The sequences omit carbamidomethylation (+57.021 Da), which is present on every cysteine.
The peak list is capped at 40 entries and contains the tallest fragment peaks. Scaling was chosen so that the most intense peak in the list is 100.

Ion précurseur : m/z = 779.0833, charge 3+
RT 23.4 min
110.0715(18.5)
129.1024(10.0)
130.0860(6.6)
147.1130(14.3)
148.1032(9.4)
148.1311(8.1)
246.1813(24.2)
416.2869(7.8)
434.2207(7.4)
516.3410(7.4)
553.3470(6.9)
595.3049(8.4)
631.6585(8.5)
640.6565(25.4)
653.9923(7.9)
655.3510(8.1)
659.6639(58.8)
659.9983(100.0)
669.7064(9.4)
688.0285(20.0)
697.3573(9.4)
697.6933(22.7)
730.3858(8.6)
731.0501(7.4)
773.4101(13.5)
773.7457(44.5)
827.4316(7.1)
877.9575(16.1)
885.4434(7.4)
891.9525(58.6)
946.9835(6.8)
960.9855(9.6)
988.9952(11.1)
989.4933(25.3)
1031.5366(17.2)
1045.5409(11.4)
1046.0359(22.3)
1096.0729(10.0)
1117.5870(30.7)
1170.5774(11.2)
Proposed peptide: AEEHRGLLSIRYPMEHGIVK
Posterior probability: 90%
Modifications: none
Molecular formula: C103H167N31O29S
Monoisotopic mass: 2334.2267 Da
Intensity explained: 33%
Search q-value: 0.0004
Source protein: Alpha-centractin (ACTR1A, P61163)
Position in protein: 62-81
Order not fixed by the main ion series: A1-M14
What each peak is: b15++ 891.9525 | b17++ M+1 989.4933 | y2 246.1813 | b18++ M+1 1046.0359 | H immonium 110.0715 | y1 147.1130 | p-NH3+++ 773.4101 | b18++ 1045.5409 | b17++ 988.9952 | y1-H2O 129.1024 | y4 416.2869 | b14++ 827.4316 | y5 553.3470 | y1-NH3 130.0860

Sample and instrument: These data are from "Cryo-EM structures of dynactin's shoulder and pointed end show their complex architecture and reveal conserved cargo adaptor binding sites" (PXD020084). The sample is from Homo sapiens. Purified dynactin crosslinked with BS3, acetone precipitated, reduced, alkylated, Lys-C/trypsin digested; crosslinks enriched by SCX or peptide SEC fractionation; nanoLC on 50 cm EASY-Spray column, Orbitrap Fusion Lumos data-dependent acquisition. Sample conditions: run type: fraction series; material: purified dynactin complex from brain; treatment: BS3 crosslinking; dose: 1.5 mM BS3; time: 2 hours crosslinking at 4 °C; extract: peptide size exclusion crosslink enrichment; fraction: SEC fraction 10. Proteolysis was carried out with trypsin. Instrument used: Orbitrap Fusion Lumos.